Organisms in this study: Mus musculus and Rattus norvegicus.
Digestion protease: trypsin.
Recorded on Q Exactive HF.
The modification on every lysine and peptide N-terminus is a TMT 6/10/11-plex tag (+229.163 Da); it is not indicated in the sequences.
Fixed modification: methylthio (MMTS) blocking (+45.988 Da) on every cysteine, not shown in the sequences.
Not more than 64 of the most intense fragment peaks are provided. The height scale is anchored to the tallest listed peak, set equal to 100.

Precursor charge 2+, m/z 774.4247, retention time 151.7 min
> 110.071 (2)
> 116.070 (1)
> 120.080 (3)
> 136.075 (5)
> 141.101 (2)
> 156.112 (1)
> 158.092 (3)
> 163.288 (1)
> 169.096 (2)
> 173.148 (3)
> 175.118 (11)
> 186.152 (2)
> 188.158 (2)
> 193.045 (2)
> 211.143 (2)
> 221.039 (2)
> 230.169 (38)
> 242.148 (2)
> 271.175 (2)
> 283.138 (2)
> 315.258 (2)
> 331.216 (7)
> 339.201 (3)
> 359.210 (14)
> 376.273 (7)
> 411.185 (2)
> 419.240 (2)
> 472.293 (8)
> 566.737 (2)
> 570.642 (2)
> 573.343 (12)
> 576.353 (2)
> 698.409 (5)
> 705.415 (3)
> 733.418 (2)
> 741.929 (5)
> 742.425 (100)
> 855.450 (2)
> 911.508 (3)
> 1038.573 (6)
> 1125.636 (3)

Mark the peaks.
parent-CH4SO++ = 742.425, whole tag = 230.169, b1 = 359.210, b3 = 573.343, y1 = 175.118, b2 = 472.293, a1 = 331.216, y8-CH4SO = 911.508, PLQ internal = 339.201, y1-NH3 = 158.092, y10-CH4SO = 1125.636, y2-NH3 = 271.175, y3 = 419.240

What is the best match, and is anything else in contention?
ELTPLQAM(+15.99)MLR
Chance of being right: 0.95

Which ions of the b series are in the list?
b1, b2 and b3.

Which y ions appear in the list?
y1 and y3.

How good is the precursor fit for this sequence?
Expected m/z 774.4280; deviation -4.2 ppm.